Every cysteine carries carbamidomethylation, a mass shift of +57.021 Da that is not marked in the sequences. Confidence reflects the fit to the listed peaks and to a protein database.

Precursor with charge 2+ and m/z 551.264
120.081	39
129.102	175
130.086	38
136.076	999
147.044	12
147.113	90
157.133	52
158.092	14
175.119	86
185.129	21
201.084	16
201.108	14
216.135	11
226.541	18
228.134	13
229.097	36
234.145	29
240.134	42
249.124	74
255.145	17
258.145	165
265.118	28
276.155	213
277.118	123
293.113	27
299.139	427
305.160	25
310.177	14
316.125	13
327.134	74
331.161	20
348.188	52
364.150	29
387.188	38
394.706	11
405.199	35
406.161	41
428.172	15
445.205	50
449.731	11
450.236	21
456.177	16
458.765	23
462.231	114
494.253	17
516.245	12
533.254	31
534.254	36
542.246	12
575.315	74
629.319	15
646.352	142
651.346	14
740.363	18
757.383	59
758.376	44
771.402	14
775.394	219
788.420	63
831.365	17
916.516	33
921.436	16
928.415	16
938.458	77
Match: YYEAINNSK
Estimated confidence: almost certain
PTMs: none | Elemental formula: C49H72N12O17 | Monoisotopic mass: 1100.5138 Da | Share of listed intensity explained: 67% | From protein: CRISPR system Cms protein Csm2 (Ferpe_1553, H9UDM7) | Organism: Fervidobacterium pennivorans | Order not fixed by the main ion series: none
Annotation:
147.113 y1
234.145 y2
348.188 y3
462.231 y4
575.315 y5
646.352 y6
775.394 y7
938.458 y8
327.134 b2
456.177 b3
129.102 y1-H2O
130.086 y1-NH3
216.135 y2-H2O
331.161 y3-NH3
445.205 y4-NH3
629.319 y6-NH3
757.383 y7-H2O
921.436 y8-NH3
299.139 a2
157.133 int. AI-CO
185.129 int. AI
228.134 int. IN
265.118 int. YE-CO
293.113 int. YE
316.125 int. NNS
364.150 int. YEA
136.076 immonium Y

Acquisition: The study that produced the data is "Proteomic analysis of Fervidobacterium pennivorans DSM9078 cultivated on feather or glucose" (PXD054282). Organism of origin: Fervidobacterium pennivorans DSM 9078. Digested with trypsin. Measured on Orbitrap Exploris 480.